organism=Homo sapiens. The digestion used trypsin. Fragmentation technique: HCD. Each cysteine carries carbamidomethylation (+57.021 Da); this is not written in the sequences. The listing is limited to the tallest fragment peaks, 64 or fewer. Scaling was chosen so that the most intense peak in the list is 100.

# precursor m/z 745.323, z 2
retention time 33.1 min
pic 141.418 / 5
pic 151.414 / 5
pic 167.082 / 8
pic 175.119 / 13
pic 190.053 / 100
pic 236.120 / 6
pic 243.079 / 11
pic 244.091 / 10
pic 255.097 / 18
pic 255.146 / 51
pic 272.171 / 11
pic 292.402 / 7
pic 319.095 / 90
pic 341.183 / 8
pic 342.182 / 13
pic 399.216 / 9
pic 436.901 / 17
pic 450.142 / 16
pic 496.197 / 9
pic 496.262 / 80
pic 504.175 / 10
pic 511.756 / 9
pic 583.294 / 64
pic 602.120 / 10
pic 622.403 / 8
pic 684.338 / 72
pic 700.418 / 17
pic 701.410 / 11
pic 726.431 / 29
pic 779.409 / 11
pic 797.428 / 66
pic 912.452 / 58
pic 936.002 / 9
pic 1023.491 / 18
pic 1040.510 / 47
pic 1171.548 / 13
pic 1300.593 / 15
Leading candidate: (ac)-M(ox)EMQDLTSPHSR (0.99)
Molecular formula: C59H96N18O23S2
Intensity explained: 73%
Bonds covered: 9 of 11
Protein: Protein phosphatase EYA1 (EYA1, Q99502)
Residues: 1-12
Protein's organism: Homo sapiens
Fragment ions: b1 (190.053); b2 (319.095); y4 (496.262); y6 (684.338); y7 (797.428); y5 (583.294); y8 (912.452); y9 (1040.510); y9-NH3 (1023.491); b2-CH4SO (255.097); y11 (1300.593); y1 (175.119); y10 (1171.548); y7-H2O (779.409); EMQD internal (504.175); QD internal (244.091); y9-H2O++ (511.756)